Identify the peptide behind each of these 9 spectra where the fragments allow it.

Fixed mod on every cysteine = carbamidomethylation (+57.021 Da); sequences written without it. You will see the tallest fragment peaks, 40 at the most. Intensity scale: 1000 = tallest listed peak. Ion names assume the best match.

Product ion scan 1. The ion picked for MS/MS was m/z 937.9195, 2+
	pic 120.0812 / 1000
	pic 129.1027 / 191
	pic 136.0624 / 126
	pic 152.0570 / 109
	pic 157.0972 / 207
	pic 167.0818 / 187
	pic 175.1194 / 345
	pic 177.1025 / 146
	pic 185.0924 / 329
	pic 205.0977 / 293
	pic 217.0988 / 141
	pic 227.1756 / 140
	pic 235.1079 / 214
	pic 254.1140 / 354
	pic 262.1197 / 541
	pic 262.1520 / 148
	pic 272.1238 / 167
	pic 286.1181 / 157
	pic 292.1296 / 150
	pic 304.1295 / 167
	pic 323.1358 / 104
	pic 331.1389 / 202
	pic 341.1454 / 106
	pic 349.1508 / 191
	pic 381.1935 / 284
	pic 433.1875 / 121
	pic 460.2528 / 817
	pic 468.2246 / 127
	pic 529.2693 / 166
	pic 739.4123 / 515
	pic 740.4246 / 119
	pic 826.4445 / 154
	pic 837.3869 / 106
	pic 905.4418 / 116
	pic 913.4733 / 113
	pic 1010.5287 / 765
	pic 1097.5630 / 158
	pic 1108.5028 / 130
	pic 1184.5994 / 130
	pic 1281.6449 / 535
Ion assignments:
120.0812  Imm-F
460.2528  y4
1010.5287  y10-98
262.1197  b3
1281.6449  y13-98
739.4123  y7-98
254.1140  int SPS-18
175.1194  y1
185.0924  int SP
205.0977  b2
235.1079  int FS
157.0972  int SP-28
349.1508  int GGFS
167.0818  int SP-18
272.1238  int SPS
529.2693  y5-98
1097.5630  y11-98
826.4445  y8-98
292.1296  int GFS
262.1520  y2
177.1025  a2
217.0988  int FS-18
1184.5994  y12-98
1108.5028  y10
740.4246  y7-98 13C
913.4733  y9-98
837.3869  y7
Likeliest peptide: FGGFSPSSPSSPLS(ph)PTSR
Certainty: 0.98
Chemical formula: C79H120N21O30P

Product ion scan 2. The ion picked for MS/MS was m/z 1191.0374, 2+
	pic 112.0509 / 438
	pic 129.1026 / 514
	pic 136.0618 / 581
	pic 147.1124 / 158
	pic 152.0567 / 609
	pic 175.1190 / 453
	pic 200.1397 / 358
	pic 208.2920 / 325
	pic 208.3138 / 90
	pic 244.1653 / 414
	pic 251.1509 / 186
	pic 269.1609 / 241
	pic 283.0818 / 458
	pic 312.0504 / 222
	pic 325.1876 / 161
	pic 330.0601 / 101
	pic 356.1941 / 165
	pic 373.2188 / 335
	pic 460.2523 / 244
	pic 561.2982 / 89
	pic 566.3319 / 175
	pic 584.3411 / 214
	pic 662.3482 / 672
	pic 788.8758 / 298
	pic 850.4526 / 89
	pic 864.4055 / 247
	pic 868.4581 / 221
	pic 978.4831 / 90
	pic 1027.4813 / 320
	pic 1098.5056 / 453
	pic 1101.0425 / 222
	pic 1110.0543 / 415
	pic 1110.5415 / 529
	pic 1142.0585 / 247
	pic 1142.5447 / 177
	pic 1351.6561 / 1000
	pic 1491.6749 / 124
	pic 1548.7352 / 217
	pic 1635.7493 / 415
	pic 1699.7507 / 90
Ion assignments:
1351.6561  y13
662.3482  y6
175.1190  y1
1098.5056  y10
1635.7493  y17-64
200.1397  b2
373.2188  y3
1027.4813  y9
864.4055  y8
1142.0585  prec-98^2+
460.2523  y4
269.1609  b3-98
1548.7352  y16-64
584.3411  b6-98
1142.5447  prec-98^2+ 13C
356.1941  y3-17
325.1876  int PGVA
1699.7507  y17
561.2982  y5
Likeliest peptide: KAS(ph)TTISGGM(ox)PGVAYSDTTSPTR
Certainty: 0.45
Lower-ranked matches: KASTT(ph)ISGGM(ox)PGVAYSDTTSPTR [0.25]; KASTTIS(ph)GGM(ox)PGVAYSDTTSPTR [0.15]; KAST(ph)TISGGM(ox)PGVAYSDTTSPTR [0.15]

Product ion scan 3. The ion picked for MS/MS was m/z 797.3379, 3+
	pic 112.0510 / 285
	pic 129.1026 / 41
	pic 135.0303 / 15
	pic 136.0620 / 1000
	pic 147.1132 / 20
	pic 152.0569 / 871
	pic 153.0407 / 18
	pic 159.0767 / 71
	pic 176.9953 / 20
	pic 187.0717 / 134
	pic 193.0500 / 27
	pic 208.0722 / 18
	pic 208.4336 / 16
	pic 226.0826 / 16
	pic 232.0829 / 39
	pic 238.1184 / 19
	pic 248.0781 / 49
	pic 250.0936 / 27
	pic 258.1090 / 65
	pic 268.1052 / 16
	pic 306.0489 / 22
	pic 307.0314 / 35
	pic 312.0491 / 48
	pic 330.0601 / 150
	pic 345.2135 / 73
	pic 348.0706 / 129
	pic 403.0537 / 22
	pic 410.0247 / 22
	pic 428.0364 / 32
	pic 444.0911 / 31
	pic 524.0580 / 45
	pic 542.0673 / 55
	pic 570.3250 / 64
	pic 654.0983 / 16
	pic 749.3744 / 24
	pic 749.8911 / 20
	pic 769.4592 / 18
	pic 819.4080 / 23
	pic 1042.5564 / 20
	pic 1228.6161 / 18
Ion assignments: none made
Likeliest peptide: none found

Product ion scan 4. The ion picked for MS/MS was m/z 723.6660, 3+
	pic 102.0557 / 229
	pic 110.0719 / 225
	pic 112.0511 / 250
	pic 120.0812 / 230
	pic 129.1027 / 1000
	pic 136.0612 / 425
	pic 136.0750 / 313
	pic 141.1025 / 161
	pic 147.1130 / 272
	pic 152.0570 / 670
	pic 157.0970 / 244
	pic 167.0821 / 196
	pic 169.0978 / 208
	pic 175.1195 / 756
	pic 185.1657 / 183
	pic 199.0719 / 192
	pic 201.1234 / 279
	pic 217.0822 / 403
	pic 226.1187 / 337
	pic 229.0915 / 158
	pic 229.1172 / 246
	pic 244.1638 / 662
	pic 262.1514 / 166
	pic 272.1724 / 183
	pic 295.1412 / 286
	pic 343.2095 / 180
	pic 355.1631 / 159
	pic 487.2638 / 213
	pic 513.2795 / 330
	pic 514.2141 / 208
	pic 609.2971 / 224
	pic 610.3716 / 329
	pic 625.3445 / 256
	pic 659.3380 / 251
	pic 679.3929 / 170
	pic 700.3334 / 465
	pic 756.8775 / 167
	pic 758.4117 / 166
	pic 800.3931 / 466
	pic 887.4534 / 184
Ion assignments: none made
Likeliest peptide: unassigned

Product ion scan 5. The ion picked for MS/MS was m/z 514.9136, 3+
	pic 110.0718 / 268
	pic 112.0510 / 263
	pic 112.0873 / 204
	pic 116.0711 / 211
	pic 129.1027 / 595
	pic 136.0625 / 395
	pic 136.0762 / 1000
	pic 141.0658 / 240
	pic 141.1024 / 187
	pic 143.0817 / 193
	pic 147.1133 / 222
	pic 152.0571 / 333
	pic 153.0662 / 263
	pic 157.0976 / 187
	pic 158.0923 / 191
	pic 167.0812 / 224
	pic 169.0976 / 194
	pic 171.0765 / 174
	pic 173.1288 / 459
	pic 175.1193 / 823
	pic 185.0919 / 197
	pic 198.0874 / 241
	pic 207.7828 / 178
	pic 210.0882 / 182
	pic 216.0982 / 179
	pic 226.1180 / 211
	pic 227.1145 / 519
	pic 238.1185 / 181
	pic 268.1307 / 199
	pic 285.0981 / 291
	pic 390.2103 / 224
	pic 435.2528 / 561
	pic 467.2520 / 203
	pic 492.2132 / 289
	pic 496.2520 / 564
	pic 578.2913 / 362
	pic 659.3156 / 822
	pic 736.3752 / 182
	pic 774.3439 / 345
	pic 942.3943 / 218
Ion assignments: none made
Likeliest peptide: none found

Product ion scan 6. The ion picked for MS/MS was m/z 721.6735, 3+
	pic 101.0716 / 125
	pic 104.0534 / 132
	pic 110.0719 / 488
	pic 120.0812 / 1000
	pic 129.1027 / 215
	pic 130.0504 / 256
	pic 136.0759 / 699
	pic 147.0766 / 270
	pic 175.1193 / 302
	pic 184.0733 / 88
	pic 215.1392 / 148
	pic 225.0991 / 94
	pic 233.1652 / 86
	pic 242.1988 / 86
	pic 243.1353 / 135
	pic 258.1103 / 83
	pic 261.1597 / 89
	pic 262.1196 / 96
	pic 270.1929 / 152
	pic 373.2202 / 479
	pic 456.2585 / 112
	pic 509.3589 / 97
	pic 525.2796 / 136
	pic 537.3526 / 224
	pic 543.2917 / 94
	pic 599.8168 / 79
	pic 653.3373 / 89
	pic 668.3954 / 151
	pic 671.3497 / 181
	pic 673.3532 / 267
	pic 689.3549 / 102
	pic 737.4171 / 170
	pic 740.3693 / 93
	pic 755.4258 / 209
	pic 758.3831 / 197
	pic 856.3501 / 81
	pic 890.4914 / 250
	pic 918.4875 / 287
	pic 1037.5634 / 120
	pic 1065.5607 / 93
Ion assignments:
120.0812  Imm-F
136.0759  Imm-Y
373.2202  y3
175.1193  y1
918.4875  b8
890.4914  a8
537.3526  b5
755.4258  b7
758.3831  y8-98
671.3497  y7-98
737.4171  b7-18
270.1929  b2
668.3954  b6
104.0534  Imm-M
101.0716  Imm-Q
1037.5634  a9
456.2585  y4-98
509.3589  a5
262.1196  int FN
543.2917  y5-98
1065.5607  b9
242.1988  a2
856.3501  y8
Likeliest peptide: RLPGIMSYFNQSGAST(ph)PTR
Certainty: 0.90
Lower-ranked matches: RLPGIMSYFNQSGAS(ph)TPTR [0.05]
Chemical formula: C90H144N27O31PS

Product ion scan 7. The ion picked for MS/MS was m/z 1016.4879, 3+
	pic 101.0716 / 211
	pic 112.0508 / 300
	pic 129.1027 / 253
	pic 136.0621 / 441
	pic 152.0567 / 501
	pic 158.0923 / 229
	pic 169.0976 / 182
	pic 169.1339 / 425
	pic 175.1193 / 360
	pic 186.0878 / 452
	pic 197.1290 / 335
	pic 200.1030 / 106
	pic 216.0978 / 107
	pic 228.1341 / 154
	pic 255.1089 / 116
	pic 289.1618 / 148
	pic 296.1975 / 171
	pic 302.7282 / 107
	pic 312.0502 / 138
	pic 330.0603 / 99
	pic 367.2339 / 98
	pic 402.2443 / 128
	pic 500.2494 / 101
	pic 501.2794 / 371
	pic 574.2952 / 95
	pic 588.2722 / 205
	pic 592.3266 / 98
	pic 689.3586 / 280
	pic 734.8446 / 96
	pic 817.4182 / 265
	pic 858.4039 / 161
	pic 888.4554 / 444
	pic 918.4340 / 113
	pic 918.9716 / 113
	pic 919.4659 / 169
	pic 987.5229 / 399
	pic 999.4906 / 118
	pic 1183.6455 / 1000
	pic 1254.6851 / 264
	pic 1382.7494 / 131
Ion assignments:
1183.6455  y11
186.0878  b2
888.4554  y8
169.1339  int PV-28
987.5229  y9
501.2794  y4
175.1193  y1
197.1290  int PV
689.3586  y6
817.4182  y7
1254.6851  y12
158.0923  a2
101.0716  Imm-Q
169.0976  int PA
296.1975  int PVV
858.4039  b8
228.1341  int QV
1382.7494  y13
255.1089  b3-18
216.0978  int SQ
200.1030  int QA
500.2494  b5
592.3266  y11^2+
367.2339  int APVV
734.8446  b15-98^2+
Likeliest peptide: NASQVSDRPASS(ph)TGQVQAPVVAQSTPTQR
Certainty: 0.35
Lower-ranked matches: NASQVSDRPAS(ph)STGQVQAPVVAQSTPTQR [0.35]; NASQVSDRPASST(ph)GQVQAPVVAQSTPTQR [0.20]

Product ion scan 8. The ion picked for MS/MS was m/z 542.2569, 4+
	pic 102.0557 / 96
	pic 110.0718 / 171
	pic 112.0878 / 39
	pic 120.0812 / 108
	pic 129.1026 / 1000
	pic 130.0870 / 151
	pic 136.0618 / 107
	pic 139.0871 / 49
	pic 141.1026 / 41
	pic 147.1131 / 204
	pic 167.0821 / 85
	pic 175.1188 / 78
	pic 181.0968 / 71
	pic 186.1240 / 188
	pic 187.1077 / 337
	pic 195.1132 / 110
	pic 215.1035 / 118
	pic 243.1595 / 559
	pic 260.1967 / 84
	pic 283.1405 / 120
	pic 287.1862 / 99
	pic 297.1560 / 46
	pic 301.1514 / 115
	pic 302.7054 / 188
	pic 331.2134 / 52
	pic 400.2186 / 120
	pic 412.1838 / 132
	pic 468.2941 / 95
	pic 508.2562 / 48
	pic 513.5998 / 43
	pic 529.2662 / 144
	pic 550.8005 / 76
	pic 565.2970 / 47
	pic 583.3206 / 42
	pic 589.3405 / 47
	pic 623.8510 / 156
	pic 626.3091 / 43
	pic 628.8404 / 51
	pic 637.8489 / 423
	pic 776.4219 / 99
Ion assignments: none made
Likeliest peptide: not identified

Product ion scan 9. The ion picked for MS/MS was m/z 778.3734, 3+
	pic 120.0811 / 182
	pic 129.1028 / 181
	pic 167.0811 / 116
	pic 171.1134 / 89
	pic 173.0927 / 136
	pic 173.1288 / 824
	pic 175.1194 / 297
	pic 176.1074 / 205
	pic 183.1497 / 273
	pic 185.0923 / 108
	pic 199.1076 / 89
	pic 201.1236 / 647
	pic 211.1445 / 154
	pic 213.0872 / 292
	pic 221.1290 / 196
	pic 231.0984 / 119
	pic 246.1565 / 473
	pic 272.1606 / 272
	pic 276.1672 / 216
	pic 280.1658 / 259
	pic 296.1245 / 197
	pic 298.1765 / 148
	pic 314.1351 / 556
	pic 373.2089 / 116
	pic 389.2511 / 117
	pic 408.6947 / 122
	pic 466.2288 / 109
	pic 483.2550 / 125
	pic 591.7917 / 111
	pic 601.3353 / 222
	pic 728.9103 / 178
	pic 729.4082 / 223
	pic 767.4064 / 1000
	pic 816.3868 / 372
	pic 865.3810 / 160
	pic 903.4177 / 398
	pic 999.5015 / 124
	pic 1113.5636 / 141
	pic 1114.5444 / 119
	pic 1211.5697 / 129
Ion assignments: none made
Likeliest peptide: unidentified

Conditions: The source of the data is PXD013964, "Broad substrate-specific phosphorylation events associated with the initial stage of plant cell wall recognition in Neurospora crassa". This sample is of Neurospora crassa origin. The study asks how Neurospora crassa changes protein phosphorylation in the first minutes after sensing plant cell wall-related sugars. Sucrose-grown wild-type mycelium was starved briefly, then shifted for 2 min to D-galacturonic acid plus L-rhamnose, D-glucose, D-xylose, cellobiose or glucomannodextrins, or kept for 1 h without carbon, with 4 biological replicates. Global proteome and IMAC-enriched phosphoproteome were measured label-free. The instrument in this experiment was Q Exactive.